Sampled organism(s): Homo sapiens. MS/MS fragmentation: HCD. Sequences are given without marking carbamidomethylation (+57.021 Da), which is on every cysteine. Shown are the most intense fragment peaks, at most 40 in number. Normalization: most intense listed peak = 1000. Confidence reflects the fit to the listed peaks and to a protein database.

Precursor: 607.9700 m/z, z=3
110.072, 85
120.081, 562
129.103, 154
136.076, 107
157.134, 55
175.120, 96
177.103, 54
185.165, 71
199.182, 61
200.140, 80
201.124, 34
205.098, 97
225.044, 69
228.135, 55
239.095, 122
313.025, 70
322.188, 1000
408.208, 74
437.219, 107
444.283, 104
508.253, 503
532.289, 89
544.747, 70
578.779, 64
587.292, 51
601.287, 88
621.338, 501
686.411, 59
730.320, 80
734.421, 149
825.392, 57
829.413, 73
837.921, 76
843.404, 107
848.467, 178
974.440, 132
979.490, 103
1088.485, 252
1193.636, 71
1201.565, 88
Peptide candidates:
* FGETGHTIMNLLADFR - 99%
Calculated mass: 1820.8880 Da
Precursor error: +0.1 ppm
Explained intensity: 78%
Source protein: Zinc finger FYVE domain-containing protein 9 (ZFYVE9, O95405)
Organism: Homo sapiens
Order taken from the database: E3-H6
Fragment assignments: y1 175.120; y2 322.188; y3 437.219; y4 508.253; y5 621.338; y6 734.421; y7 848.467; y10 1193.636; y15^2+ 837.921; b2 205.098; b7 730.320; b8 843.404; b9 974.440; b10 1088.485; b10^2+ 544.747; b11 1201.565; b11^2+ 601.287; y15-17^2+ 829.413; b8-18 825.392; a2 177.103; int(NL-28) 200.140; int(NL) 228.135; Imm-H 110.072; Imm-F 120.081